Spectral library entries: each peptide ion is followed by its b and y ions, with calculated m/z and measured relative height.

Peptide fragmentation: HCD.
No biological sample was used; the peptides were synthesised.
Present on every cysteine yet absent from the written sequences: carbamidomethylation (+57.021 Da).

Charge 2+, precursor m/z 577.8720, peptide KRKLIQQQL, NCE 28
132.102 | 20 = y1; 260.160 | 120 = y2; 285.203 | 50 = b2; 384.266 | 30 = b6++; 388.219 | 50 = y3
448.295 | 170 = b7++; 512.325 | 1000 = b8++; 513.825 | 60 = y8++; 516.278 | 30 = y4; 526.382 | 80 = b4
639.466 | 240 = b5; 767.525 | 220 = b6; 870.541 | 30 = y7; 895.584 | 270 = b7

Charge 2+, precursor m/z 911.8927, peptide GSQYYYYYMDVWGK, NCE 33
145.061 | 100 = b2; 147.113 | 100 = y1; 204.134 | 420 = y2; 273.119 | 450 = b3; 390.214 | 1000 = y3
436.183 | 340 = b4; 489.282 | 340 = y4; 599.246 | 120 = b5; 604.309 | 330 = y5; 735.349 | 330 = y6
762.309 | 50 = b6; 898.413 | 440 = y7; 925.373 | 20 = b7; 1061.476 | 450 = y8; 1224.539 | 490 = y9
1387.603 | 310 = y10; 1550.666 | 130 = y11

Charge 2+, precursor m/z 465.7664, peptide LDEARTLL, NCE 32
132.102 | 250 = y1; 229.118 | 250 = b2; 245.186 | 20 = y2; 343.677 | 20 = b6++; 502.335 | 60 = y4
573.372 | 370 = y5; 585.299 | 50 = b5; 686.347 | 150 = b6; 702.414 | 810 = y6; 799.431 | 150 = b7
817.441 | 1000 = y7

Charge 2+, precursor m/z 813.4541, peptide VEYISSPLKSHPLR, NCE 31
175.119 | 230 = y1; 229.118 | 520 = b2; 385.256 | 180 = y3; 392.182 | 680 = b3; 474.293 | 130 = y8++
517.809 | 130 = y9++; 561.325 | 190 = y10++; 609.347 | 230 = y5; 617.867 | 210 = y11++; 699.399 | 630 = y12++
737.442 | 50 = y6; 763.920 | 170 = y13++; 947.578 | 830 = y8; 1034.611 | 400 = y9; 1104.594 | 120 = b10
1121.643 | 1000 = y10; 1234.727 | 220 = y11; 1241.652 | 60 = b11; 1397.790 | 180 = y12; 1451.789 | 40 = b13